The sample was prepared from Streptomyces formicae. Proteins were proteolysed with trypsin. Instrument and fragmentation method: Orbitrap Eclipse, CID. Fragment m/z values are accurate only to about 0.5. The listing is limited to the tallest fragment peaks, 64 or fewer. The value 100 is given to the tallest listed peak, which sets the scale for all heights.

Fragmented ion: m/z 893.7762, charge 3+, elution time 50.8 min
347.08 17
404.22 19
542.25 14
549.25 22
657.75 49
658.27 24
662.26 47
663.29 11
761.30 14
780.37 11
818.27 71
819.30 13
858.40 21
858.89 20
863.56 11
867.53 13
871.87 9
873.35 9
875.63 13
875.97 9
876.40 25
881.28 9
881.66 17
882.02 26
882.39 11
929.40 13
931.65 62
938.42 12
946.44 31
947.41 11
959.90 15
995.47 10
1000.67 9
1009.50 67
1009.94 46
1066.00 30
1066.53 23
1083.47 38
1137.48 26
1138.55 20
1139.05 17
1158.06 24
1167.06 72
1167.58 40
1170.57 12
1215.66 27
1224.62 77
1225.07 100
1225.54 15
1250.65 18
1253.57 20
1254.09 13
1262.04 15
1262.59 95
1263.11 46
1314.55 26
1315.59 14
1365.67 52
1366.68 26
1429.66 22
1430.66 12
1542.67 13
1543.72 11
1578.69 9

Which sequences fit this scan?
(tmtpro)-VSTTSTGAQLDGSSHQGVLSDDGR - 99%

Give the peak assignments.
b22 2+ (1225.07); b21 2+ (1167.06); y8 (818.27); b16 2+ (931.65); b11 (1365.67); y13 2+ (657.75); y6 (662.26); b18 2+ (1009.94); y10 (1083.47); y9 (946.44); b19 2+ (1066.00); b22-H2O 2+ (1215.66); b9 (1137.48); b11 iso1 (1366.68); y13 (1314.55); b21-H2O 2+ (1158.06); y14 (1429.66); y5 (549.25); b15-H2O 2+ (858.40); b23 2+ (1253.57); b1 (404.22); b10 (1250.65); y3 (347.08); b17 2+ (959.90); y13 iso1 (1315.59); y7 (761.30); y10 2+ (542.25); y9-NH3 (929.40); b15 2+ (867.53); y15 (1542.67); y8 iso1 (819.30); y11 (1170.57); y14 iso1 (1430.66); b7 (938.42); y9 iso1 (947.41); b5 (780.37); y15 iso1 (1543.72); y6 iso1 (663.29); y17 2+ (871.87); b18-H2O 2+ (1000.67)

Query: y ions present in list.
y3, y5, y6, y7, y8, y9, y10, y11, y13, y14, y15 and y17.

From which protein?
Uncharacterized protein (KY5_5699, A0A291QGR9), residues 33 to 56.

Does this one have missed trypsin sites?
It has none.